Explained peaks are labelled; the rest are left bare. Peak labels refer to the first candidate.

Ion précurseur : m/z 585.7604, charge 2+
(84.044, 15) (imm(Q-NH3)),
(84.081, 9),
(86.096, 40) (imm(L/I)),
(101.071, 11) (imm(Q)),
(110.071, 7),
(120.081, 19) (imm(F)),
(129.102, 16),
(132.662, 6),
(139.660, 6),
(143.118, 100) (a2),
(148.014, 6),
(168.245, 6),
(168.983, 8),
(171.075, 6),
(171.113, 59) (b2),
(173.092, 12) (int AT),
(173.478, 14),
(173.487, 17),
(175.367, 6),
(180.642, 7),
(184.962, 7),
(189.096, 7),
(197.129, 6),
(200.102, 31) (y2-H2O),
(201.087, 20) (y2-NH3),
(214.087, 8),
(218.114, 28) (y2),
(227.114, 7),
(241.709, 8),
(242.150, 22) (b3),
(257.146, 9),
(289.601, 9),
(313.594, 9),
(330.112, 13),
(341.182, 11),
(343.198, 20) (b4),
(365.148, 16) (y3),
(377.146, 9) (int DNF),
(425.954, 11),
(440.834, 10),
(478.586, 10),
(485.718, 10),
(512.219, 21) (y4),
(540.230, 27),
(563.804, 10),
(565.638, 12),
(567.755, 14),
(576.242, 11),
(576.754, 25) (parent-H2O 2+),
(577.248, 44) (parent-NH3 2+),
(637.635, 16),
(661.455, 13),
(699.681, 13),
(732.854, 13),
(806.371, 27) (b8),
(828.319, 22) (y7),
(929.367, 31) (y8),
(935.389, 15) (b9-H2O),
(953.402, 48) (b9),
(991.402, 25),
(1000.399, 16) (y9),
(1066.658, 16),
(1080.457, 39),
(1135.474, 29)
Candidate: GIATSDNFM(ox)QA
How sure: 0.99
Elemental formula: C48H75N13O19S | Monoisotopic mass: 1169.5023 Da | Error: +3.4 ppm | Matched intensity: 57% | Cleavages seen: 6 of 10 | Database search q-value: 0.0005 | Precursor neutral mass: 1169.506 Da | Residues the ladder does not order: G1-I2, S5-N7, Q10-A11

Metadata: In terms of species, the sample is from Homo sapiens. The peptides were not produced by a protease digestion step. The peptides were measured on Orbitrap Fusion.